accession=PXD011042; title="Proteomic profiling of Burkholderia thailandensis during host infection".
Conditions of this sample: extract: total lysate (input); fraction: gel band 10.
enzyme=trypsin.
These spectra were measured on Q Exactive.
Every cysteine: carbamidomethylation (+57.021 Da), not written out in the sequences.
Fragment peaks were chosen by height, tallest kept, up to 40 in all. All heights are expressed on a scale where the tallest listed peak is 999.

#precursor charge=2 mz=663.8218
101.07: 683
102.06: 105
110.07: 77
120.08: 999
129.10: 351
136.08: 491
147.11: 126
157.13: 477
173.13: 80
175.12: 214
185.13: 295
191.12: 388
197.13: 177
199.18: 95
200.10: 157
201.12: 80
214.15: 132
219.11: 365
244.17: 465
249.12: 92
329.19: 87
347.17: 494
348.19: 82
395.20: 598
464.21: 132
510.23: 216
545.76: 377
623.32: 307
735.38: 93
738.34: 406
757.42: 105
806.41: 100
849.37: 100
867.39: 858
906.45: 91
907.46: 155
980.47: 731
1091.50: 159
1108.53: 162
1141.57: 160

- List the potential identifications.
  FAQIEDLDGYR
Estimated confidence: 99%
Not ruled out: nothing close

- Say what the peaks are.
  - Imm-Q, 101.07
- Imm-E, 102.06
- Imm-F, 120.08
- Imm-Y, 136.08
- y1, 175.12
- a2, 191.12
- int AQ, 200.10
- b2, 219.11
- b3, 347.17
- y3, 395.20
- y4, 510.23
- y9-H2O++, 545.76
- y5, 623.32
- y6, 738.34
- y7-H2O, 849.37
- y7, 867.39
- y8, 980.47
- y9-NH3, 1091.50
- y9, 1108.53